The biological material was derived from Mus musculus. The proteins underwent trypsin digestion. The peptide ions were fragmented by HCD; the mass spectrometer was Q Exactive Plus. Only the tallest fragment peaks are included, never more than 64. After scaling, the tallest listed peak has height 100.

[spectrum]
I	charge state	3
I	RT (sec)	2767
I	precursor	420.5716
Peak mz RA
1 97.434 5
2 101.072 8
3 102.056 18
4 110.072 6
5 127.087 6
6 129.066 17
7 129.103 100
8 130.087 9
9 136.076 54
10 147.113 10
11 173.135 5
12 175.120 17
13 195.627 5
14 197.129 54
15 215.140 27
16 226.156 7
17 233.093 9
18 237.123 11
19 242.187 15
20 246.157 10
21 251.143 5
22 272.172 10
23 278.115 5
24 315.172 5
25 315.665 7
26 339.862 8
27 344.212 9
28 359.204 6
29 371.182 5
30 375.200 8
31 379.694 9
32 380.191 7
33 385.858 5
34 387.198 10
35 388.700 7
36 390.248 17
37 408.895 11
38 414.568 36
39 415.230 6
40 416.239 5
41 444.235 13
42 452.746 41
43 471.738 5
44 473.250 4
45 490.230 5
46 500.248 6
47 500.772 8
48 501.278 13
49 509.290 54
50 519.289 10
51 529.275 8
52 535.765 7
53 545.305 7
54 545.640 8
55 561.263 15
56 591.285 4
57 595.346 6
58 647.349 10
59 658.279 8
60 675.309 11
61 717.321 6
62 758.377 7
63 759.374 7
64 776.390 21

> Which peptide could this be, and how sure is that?
EILKEQESRK, probability 0.99

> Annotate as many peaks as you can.
101.072: imm. Q
102.056: a1
129.103: y1-H2O
130.087: y1-NH3
147.113: y1
195.627: y3++
215.140: a2
242.187: int(LK)
251.143: y4-H2O++
315.172: y5-H2O++
315.665: y5-NH3++
339.862: y8+++
379.694: y6-H2O++
388.700: y6++
390.248: y3
414.568: prec-H2O+++
444.235: y7-NH3++
452.746: y7++
500.772: y8-NH3++
501.278: y4-H2O
509.290: y8++
519.289: y4
595.346: b5-H2O
647.349: y5
758.377: y6-H2O
776.390: y6